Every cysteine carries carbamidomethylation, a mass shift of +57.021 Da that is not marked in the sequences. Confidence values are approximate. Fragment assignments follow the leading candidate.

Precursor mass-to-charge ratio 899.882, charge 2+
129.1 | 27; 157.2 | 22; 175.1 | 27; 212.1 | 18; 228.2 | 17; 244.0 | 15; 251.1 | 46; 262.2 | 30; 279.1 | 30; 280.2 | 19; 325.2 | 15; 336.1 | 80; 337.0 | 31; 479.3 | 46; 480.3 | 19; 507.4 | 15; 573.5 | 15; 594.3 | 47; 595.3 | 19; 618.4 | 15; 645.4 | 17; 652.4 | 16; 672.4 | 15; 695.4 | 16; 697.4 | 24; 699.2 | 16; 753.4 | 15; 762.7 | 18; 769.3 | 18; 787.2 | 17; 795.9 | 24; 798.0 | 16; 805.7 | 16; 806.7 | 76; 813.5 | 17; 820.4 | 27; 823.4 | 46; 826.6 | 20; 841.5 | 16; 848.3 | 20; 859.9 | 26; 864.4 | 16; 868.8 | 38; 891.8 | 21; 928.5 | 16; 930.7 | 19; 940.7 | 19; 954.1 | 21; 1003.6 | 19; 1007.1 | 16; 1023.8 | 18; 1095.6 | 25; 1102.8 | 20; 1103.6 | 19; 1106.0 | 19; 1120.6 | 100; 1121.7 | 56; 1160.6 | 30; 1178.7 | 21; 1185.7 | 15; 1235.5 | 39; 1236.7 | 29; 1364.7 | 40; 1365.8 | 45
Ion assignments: 175.1 y1 +R; 262.2 y2 +S; 479.3 y4 +GC; 594.3 y5 +D; 695.4 y6 +T; 823.4 y7 +Q; 1120.6 y10 +PSL; 1235.5 y11 +D; 618.4 y11++; 1364.7 y12 +E; 279.1 b2 +DY; 336.1 b3 +G; 157.2 y1-H2O; 251.1 a2; 480.3 y4 isotope; 595.3 y5 isotope; 1121.7 y10 isotope; 1236.7 y11 isotope
Interpretation: DYGVEDPSLQTDGCSR
Assignment confidence: very strong
Close rivals: none
Modifications: only the fixed ones | Monoisotopic mass: 1797.7476 Da | Explained intensity: 42% | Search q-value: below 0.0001 | Source protein: Uncharacterized protein (TGME49_224700, S8F0H4) | Position in protein: 645-660 | Stretches of unproven order: D1-Y2, P7-L9, G13-C14

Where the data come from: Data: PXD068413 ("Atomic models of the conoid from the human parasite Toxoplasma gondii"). The biological material was derived from Toxoplasma gondii. Cleaved with trypsin. The measurements were made on Orbitrap Eclipse. Fragment masses are of low resolution, good to about 0.5 m/z.